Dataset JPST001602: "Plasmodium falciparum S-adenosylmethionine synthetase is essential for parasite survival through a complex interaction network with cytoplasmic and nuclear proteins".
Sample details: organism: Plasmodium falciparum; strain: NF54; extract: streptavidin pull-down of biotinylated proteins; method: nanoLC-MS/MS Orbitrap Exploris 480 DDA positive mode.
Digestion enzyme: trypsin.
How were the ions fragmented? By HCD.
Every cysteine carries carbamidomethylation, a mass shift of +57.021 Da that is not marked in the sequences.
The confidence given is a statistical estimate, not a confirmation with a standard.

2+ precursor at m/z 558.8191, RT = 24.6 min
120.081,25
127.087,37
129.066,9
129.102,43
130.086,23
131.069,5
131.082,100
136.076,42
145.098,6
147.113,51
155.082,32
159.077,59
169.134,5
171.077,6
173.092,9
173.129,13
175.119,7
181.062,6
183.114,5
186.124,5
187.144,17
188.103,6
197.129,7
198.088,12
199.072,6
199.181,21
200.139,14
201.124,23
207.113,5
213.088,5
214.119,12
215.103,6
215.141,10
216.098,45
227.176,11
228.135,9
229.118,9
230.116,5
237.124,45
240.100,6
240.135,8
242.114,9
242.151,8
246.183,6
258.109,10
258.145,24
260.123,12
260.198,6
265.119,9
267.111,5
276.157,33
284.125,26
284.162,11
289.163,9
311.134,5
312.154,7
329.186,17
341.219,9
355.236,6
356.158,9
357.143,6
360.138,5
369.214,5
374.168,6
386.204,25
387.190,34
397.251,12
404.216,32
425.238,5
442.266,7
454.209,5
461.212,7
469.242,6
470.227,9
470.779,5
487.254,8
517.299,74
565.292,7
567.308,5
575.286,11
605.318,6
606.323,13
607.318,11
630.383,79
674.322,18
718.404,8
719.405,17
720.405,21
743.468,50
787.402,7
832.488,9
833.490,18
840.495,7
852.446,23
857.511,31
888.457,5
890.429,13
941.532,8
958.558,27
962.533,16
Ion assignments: 147.113 y1, 276.157 y2, 404.216 y3, 517.299 y4, 630.383 y5, 743.468 y6, 857.511 y7, 958.558 y8, 159.077 b2, 260.123 b3, 374.168 b4, 487.254 b5, 129.102 y1-18, 130.086 y1-17, 258.145 y2-18, 386.204 y3-18, 387.190 y3-17, 941.532 y8-17, 470.779 y8-18^2+, 242.114 b3-18, 356.158 b4-18, 357.143 b4-17, 469.242 b5-18, 470.227 b5-17, 131.082 a2, 145.098 internal-AT-28, 155.082 internal-AT-18, 173.092 internal-AT, 188.103 internal-TN-28, 198.088 internal-TN-18, 199.181 internal-LL-28, 200.139 internal-NL-28, 216.098 internal-TN, 227.176 internal-LL, 228.135 internal-NL, 230.116 internal-QE-28, 240.100 internal-QE-18, 242.151 internal-IQ, 258.109 internal-QE, 341.219 internal-NLL, 355.236 internal-LIQ, 442.266 internal-TNLL
Sequence: SATNLLIQEK (99%)
Modified residues: none
Explained intensity: 59%
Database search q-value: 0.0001